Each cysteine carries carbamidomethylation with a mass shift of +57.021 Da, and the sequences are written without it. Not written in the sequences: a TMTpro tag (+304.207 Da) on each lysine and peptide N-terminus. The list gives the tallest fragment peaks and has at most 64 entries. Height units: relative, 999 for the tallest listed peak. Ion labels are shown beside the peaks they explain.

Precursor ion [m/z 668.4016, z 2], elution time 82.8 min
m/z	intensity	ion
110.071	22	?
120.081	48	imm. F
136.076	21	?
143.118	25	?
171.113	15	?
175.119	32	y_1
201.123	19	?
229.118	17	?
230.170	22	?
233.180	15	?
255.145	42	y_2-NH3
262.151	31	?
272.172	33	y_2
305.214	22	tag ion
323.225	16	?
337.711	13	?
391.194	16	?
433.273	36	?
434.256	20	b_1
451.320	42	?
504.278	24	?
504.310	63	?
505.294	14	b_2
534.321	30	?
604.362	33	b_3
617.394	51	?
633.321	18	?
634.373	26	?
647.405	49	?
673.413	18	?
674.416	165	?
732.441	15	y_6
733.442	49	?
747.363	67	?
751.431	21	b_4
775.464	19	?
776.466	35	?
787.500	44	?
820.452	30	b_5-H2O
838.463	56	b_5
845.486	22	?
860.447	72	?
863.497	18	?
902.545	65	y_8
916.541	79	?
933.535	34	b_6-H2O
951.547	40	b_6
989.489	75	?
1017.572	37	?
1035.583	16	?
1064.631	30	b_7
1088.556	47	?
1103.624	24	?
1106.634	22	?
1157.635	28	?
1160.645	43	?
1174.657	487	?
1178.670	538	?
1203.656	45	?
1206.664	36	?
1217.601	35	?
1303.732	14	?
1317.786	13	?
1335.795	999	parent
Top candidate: EAVFSLLPR
Match probability: 90%
Next best: -
Chemical formula: C56[13C]7H103N13[15N]2O16; Calculated monoisotopic mass: 1334.7883 Da; Mass error: +0.3 ppm; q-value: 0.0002; Protein: EGF domain-specific O-linked N-acetylglucosamine transferase (Eogt, Q5NDL0); Position in protein: 313-321; Organism: Rattus norvegicus; Precursor neutral mass: 1334.789 Da; Order not fixed by the main ion series: none

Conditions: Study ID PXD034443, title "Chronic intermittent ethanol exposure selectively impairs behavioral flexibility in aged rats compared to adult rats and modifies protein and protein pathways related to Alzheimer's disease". Derived from Rattus norvegicus. The sample: material: hippocampus; time: aged (70 weeks old at start); tmt mix: ethanol gavage and water gavage rats; fraction: 16. Proteins were cut into peptides with trypsin. The instrument in this experiment was Q Exactive HF.